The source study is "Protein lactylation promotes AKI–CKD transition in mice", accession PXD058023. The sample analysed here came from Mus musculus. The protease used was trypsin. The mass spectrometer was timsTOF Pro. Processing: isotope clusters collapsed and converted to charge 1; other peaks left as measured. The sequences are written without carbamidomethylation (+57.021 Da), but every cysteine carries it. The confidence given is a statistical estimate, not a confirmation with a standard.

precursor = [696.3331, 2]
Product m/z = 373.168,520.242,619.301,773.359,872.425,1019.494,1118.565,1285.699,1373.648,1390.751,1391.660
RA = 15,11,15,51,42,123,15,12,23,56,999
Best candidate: DSAVFVK[hydroxyisobutyryl]CHDK - 35%
Neutral mass: 1390.652 Da
Identified fragments:
1391.660: precursor
1019.494: y7
773.359: y5
872.425: y6
1118.565: y8
373.168: b4
619.301: b6
520.242: b5